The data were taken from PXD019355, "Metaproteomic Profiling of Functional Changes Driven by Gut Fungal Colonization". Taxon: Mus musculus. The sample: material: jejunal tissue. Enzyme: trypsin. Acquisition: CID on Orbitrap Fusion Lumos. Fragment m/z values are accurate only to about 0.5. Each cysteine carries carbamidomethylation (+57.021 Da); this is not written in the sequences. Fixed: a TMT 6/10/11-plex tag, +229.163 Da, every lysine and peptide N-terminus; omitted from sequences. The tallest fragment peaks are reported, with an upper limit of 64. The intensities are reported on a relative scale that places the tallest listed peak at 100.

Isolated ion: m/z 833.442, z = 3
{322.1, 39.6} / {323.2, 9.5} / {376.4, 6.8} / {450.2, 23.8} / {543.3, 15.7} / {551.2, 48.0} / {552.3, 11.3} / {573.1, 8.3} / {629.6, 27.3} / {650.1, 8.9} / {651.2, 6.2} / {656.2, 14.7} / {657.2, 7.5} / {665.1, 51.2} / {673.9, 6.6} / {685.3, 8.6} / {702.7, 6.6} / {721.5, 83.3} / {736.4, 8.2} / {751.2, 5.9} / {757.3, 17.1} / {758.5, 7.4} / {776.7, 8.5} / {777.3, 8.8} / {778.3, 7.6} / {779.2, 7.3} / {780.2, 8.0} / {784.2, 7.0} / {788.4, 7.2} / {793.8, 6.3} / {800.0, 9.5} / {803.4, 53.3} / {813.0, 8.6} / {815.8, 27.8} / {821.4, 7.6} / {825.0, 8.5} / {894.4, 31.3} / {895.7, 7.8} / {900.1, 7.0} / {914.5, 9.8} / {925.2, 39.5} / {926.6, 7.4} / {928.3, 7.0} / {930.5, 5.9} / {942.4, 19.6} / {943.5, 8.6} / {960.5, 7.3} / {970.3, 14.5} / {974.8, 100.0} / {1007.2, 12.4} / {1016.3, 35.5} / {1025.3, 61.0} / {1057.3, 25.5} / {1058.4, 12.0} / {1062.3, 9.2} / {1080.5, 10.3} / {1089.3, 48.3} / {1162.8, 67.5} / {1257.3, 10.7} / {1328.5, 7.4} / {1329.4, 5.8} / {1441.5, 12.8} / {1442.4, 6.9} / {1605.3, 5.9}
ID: TLVLTGQWEALYDEVTQFR
Match probability: 99%
Elemental formula: C112[13C]4H177N26[15N]O34; Matched intensity: 73%; From protein: Deoxyribose-phosphate aldolase (Dera, Q91YP3); Neutral mass: 2497.304 Da
Ions assigned: 322.1 (y2) | 450.2 (y3) | 551.2 (y4) | 650.1 (y5) | 894.4 (y7) | 1057.3 (y8) | 543.3 (b3) | 757.3 (b5) | 942.4 (b7) | 629.6 (b9^2) | 1328.5 (b10) | 665.1 (b10^2) | 1441.5 (b11) | 721.5 (b11^2) | 803.4 (b12^2) | 925.2 (b14^2) | 974.8 (b15^2) | 1025.3 (b16^2) | 1089.3 (b17^2) | 1162.8 (b18^2) | 793.8 (b12-H2O^2) | 1016.3 (b16-H2O^2) | 914.5 (a7) | 552.3 (y4 13C) | 943.5 (b7 13C) | 1058.4 (y8 13C) | 1329.4 (b10 13C) | 1442.4 (b11 13C)